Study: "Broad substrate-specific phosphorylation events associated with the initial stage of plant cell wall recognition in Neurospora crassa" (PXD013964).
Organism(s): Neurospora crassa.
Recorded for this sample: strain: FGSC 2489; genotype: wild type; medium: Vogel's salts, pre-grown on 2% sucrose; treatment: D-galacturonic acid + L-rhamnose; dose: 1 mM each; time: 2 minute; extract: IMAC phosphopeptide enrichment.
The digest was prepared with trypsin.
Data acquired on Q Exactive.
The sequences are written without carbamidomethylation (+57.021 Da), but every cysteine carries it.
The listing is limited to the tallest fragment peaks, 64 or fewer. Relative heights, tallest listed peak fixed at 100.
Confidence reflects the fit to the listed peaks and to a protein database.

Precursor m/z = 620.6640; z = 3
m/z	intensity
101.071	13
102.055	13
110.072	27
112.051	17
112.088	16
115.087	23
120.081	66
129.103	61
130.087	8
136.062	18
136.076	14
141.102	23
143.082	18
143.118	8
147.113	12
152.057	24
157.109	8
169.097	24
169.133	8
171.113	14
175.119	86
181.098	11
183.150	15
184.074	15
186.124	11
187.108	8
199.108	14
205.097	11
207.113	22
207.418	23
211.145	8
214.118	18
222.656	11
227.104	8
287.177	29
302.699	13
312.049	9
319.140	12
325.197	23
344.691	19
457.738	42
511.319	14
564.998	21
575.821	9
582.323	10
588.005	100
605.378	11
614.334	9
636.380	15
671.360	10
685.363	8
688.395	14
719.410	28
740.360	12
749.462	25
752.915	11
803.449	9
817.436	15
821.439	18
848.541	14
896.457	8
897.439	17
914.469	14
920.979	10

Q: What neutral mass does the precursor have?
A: 1858.970 Da, calculated as (m/z − 1.00728) × 3.

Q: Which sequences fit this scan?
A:
  S[Phospho]VRPLTLVPEDELRR, 99%

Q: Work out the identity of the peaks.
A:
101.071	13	?
102.055	13	imm E
110.072	27	?
112.051	17	?
112.088	16	imm R-NH3
115.087	23	?
120.081	66	?
129.103	61	?
130.087	8	?
136.062	18	?
136.076	14	?
141.102	23	?
143.082	18	?
143.118	8	?
147.113	12	?
152.057	24	?
157.109	8	y1-H2O
169.097	24	b2-H3PO4
169.133	8	?
171.113	14	?
175.119	86	y1
181.098	11	?
183.150	15	?
184.074	15	?
186.124	11	?
187.108	8	?
199.108	14	?
205.097	11	?
207.113	22	?
207.418	23	?
211.145	8	?
214.118	18	?
222.656	11	y3++
227.104	8	?
287.177	29	y4++
302.699	13	?
312.049	9	?
319.140	12	?
325.197	23	b3-H3PO4
344.691	19	y5++
457.738	42	y7++
511.319	14	?
564.998	21	y14+++
575.821	9	?
582.323	10	?
588.005	100	precursor-H3PO4+++
605.378	11	?
614.334	9	y10++
636.380	15	b6-H3PO4
671.360	10	?
685.363	8	?
688.395	14	?
719.410	28	y12++
740.360	12	internal-PEDELR
749.462	25	b7-H3PO4
752.915	11	?
803.449	9	?
817.436	15	?
821.439	18	?
848.541	14	b8-H3PO4
896.457	8	y7-H2O
897.439	17	y7-NH3
914.469	14	y7
920.979	10	?